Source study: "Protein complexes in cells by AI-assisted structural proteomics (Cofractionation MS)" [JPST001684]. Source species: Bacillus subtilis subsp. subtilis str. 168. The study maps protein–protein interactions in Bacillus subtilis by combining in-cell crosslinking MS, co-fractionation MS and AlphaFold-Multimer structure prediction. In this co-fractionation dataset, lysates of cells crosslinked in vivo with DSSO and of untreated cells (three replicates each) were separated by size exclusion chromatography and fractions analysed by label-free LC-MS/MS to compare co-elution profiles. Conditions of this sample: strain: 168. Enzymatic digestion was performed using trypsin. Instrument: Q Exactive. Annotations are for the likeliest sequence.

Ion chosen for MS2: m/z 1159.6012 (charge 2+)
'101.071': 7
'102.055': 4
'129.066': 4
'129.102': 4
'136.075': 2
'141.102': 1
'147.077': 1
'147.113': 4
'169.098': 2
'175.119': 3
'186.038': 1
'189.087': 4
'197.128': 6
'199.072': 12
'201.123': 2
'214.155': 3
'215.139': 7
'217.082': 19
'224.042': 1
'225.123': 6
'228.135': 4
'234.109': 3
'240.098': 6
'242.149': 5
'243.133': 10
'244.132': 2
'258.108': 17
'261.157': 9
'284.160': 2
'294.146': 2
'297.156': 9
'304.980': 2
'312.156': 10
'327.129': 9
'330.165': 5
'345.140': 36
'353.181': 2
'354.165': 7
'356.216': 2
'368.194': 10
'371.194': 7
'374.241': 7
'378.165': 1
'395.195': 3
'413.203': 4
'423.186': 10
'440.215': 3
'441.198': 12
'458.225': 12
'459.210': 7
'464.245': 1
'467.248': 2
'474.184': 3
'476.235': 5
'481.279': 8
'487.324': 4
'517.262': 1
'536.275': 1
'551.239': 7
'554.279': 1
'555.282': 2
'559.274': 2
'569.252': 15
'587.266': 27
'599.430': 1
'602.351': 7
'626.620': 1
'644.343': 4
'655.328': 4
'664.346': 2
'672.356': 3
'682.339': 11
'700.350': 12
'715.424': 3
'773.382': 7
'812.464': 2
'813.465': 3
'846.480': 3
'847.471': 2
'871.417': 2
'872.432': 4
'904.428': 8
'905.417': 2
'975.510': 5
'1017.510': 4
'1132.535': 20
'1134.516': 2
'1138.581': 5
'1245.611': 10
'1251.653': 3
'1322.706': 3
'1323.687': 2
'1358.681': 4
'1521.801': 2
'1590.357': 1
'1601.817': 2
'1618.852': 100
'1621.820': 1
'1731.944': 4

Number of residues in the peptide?
20 residues.

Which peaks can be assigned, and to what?
  101.071 Imm-Q
  102.055 a1
  129.102 y1-H2O
  136.075 Imm-Y
  141.102 internal PA-CO
  147.113 y1
  169.098 internal PA
  189.087 internal SE-CO
  199.072 internal SE-H2O
  201.123 internal LS
  214.155 internal QI-CO
  215.139 a2
  217.082 internal SE
  225.123 b2-H2O
  228.135 internal LN
  240.098 internal EQ-H2O
  242.149 internal QI
  243.133 b2
  244.132 y2-NH3
  258.108 internal EQ
  261.157 y2
  297.156 internal PAQ
  312.156 b3-H2O
  327.129 internal SEQ-H2O
  330.165 b3
  345.140 internal SEQ
  353.181 internal EQI-H2O
  368.194 internal PAQA
  371.194 internal EQI
  374.241 y3
  441.198 b4-H2O
  458.225 internal LSEQ
  459.210 b4
  481.279 internal PAQAL
  487.324 y4
  559.274 a5
  569.252 b5-H2O
  587.266 b5
  602.351 y5
  644.343 internal PAQALY
  672.356 a6
  682.339 b6-H2O
  700.350 b6
  715.424 y6
  846.480 y7
  975.510 y8
  1138.581 y9
  1251.653 y10
  1322.706 y11
  1521.801 y13
  1601.817 y14-NH3
  1618.852 y14
  1731.944 y15

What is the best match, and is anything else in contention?
ELSEQIPAQALYEMIDILNK
Probability: 99%
Also possible: none in contention

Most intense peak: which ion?
At m/z 1618.852: y14, corresponding to the last 14 residues (PAQALYEMIDILNK), charge 1+.